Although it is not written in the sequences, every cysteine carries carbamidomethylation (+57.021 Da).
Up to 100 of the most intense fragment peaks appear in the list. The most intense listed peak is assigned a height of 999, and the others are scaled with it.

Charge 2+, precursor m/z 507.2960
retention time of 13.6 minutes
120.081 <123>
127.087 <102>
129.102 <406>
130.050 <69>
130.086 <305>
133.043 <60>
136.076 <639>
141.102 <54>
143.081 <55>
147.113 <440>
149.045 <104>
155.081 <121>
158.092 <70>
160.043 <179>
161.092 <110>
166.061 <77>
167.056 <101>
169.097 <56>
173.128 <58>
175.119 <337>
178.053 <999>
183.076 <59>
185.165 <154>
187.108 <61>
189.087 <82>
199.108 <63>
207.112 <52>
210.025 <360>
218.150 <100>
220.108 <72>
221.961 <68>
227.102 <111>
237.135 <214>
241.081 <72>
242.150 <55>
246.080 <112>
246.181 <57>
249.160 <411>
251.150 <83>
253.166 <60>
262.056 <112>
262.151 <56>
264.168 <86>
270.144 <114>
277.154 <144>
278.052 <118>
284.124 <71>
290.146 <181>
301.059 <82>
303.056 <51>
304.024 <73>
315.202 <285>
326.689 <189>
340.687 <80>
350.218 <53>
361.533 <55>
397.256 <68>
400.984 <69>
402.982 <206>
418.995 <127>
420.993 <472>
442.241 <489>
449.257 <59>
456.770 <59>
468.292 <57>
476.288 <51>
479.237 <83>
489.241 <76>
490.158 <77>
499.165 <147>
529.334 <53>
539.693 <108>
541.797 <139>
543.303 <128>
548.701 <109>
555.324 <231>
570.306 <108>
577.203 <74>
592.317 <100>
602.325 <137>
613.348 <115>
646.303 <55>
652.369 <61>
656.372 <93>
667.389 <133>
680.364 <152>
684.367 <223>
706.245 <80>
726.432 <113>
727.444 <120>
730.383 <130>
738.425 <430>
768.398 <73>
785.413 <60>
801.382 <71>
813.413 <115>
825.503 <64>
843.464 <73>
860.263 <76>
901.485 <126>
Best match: TSVLHVMVK (confidence 90%)
Modifications: none
Monoisotopic mass: 1012.5739 Da
Mass error: +3.5 ppm
Matched intensity: 14%
Cleavages seen: 7 of 8
Protein match: Pyruvate dehydrogenase phosphatase regulatory subunit, mitochondrial (PDPR, Q8NCN5)
Location: 210-218
Observed mass: 1012.577 Da
Stretches of unproven order: V6-M7
Explained peaks:
* 129.102 = y1-H2O
* 130.086 = y1-NH3
* 147.113 = y1
* 161.092 = a2
* 189.087 = b2
* 246.181 = y2
* 270.144 = b3-H2O
* 456.770 = y8^2
* 476.288 = y4
* 613.348 = y5
* 726.432 = y6
* 825.503 = y7
Apparently also in the isolation window: RLLCHLQLAQDR/3 at m/z 508.28, with y1 175.119, y2 290.146, y4 489.241, b4 543.303, y5 602.325, b5 680.364, y6 730.383, y7 843.464

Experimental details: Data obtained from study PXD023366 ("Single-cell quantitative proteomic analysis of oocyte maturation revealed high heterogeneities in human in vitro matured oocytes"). The sample derives from Homo sapiens. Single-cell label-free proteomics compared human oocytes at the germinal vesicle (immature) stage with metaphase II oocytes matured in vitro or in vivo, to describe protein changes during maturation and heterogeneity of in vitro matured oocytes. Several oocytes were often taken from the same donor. Sample details: material: oocyte (single cell); time: metaphase II; treatment: in vitro maturation. Protease: trypsin. The measurements used Q Exactive HF as the mass spectrometer and HCD for fragmentation.